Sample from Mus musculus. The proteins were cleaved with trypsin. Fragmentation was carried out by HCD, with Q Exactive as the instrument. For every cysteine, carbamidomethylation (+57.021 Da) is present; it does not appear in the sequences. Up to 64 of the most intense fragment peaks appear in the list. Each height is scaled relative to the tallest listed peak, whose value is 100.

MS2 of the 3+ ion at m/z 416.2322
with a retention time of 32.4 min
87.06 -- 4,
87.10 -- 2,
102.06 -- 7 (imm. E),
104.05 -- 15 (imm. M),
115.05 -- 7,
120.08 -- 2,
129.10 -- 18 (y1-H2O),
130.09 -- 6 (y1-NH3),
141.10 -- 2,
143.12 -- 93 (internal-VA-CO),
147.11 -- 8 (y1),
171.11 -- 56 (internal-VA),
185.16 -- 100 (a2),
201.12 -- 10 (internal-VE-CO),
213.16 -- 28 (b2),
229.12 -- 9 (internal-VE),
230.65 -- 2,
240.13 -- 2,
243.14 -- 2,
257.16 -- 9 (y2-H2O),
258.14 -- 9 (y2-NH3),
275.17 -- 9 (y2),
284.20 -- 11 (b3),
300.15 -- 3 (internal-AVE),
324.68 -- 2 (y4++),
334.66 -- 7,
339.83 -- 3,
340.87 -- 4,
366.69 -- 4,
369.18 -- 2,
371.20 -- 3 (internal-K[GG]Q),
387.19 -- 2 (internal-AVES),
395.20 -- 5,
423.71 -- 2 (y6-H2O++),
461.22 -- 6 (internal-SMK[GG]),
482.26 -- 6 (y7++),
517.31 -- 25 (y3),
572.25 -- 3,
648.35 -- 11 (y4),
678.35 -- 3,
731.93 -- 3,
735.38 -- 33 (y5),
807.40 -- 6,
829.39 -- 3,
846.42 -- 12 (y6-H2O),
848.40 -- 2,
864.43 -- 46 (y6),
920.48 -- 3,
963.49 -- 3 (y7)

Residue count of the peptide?
A total of 10 residues.

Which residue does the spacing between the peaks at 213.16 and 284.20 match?
For a gap of 71.04, the match is alanine (A), with residue mass 71.04.

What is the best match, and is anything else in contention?
LVAVESMK[GG]QK
Match confidence: 0.99
Could also be: none

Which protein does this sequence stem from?
TBC1 domain family member 15 (Tbc1d15, Q9CXF4), residues 315 to 324.

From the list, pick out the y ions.
y1, y2, y3, y4, y5, y6 and y7.

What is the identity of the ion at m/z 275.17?
m/z 275.17: y2, the last 2 residues (QK), charge 1+.